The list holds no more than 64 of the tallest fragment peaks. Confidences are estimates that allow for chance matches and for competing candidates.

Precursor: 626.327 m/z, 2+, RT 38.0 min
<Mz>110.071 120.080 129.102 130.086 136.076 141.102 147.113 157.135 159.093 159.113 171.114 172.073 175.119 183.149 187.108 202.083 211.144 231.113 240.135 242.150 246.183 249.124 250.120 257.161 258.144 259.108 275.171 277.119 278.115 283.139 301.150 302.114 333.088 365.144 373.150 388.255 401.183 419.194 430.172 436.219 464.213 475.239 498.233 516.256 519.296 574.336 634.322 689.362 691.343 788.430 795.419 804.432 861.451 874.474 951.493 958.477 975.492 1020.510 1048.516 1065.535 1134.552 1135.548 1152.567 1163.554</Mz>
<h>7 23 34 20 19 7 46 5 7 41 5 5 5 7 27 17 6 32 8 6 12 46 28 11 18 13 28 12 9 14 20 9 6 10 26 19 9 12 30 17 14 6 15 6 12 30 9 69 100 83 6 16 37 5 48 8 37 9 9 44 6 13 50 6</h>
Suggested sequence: VSNYVDWIQK
Certainty: 90%
Elemental formula: C58H86N14O17
Explained intensity: 59%
Cleavages seen: 9 of 9
Precursor neutral mass: 1250.639 Da
Fragment ions:
- y6, 788.430
- y5, 689.362
- y9, 1152.567
- y7, 951.493
- y1, 147.113
- y8, 1065.535
- a2, 159.113
- y1-H2O, 129.102
- y4, 574.336
- NY-CO internal, 250.120
- y2, 275.171
- b2, 187.108
- b3, 301.150
- y1-NH3, 130.086
- imm. Y, 136.076
- y3, 388.255
- y2-NH3, 258.144
- a4, 436.219
- SN internal, 202.083
- b4, 464.213
- b3-H2O, 283.139
- y9-NH3, 1135.548
- y2-H2O, 257.161
- SNY internal, 365.144
- DW internal, 302.114
- VDW internal, 401.183
- y8-NH3, 1048.516
- NY internal, 278.115
- imm. W, 159.093
- IQ internal, 242.150
- y9-H2O, 1134.552
Likely interfering peptide: EFNGLGDC[Carbamidomethyl]LVK (2+, m/z 626.31): y2 246.183, b2 277.119, y4 519.296, y5 634.322, y6 691.343, y7 804.432, y8 861.451, y9 975.492

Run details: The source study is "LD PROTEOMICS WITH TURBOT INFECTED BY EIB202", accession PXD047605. The specimen is from Scophthalmus maximus. Recorded for this sample: material: liver lipid droplets; time: 48 hours post-injection; treatment: PBS injection (control). Digested with trypsin. Fragmentation by HCD; spectra measured on Q Exactive HF.